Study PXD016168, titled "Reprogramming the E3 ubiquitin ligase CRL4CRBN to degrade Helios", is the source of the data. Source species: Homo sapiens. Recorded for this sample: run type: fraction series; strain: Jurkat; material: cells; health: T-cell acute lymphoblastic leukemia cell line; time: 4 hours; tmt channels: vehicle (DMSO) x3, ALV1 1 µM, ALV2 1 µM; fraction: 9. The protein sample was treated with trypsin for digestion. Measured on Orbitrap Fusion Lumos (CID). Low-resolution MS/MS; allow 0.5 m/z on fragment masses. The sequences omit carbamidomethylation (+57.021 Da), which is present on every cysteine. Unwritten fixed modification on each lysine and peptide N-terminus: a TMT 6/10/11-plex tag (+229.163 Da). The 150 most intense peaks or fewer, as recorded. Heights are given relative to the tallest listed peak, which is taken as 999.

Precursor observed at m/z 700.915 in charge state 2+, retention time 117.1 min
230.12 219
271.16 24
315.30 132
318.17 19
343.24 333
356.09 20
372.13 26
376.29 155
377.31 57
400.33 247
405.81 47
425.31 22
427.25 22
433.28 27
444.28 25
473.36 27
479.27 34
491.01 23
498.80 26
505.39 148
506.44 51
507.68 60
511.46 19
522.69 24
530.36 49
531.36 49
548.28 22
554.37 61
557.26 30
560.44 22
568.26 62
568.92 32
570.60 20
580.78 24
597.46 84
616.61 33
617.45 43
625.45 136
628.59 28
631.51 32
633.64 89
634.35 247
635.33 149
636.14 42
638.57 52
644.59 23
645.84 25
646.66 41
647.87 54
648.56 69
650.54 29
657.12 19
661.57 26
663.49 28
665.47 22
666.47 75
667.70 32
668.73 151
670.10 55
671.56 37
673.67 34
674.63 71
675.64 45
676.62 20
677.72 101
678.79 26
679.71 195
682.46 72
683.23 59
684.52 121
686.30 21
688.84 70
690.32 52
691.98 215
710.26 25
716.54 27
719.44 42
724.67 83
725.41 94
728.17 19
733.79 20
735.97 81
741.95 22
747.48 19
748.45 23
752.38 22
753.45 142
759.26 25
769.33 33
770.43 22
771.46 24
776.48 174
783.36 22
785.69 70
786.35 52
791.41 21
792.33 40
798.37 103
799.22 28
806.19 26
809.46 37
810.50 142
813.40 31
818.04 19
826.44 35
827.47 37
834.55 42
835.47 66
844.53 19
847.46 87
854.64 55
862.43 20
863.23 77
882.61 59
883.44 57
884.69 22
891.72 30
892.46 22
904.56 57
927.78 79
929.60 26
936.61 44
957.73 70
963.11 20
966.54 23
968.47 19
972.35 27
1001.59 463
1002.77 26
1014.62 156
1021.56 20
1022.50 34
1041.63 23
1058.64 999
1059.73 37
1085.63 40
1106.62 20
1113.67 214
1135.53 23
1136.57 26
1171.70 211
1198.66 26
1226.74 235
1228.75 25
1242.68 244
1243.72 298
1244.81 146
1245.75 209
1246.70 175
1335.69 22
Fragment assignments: 444.28 [y4], 719.44 [y7 +AGF], 776.48 [y8 +G], 847.46 [y9 +A], 904.56 [y10 +G], 1001.59 [y11 +P], 1058.64 [y12 +G], 343.24 [b1 +L], 400.33 [b2 +G], 554.37 [b4 +PG], 625.45 [b5 +A], 682.46 [b6 +G], 753.45 [b7 +A], 810.50 [b8 +G], 1014.62 [b10 +FG], 1113.67 [b11 +V], 1226.74 [b12 +L], 1041.63 [y12-NH3], 315.30 [a1], 597.46 [a5], 691.98 [parent-H2O 2+], 1002.77 [y11 iso1], 1059.73 [y12 iso1]
Proposed sequence: LGPGAGAGFGVLR - very high, 99%
Molecular formula: C61[13C]4H106N17[15N]O16 | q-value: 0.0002 | Species: Homo sapiens | Precursor neutral mass: 1399.815 Da | Stretches of unproven order: none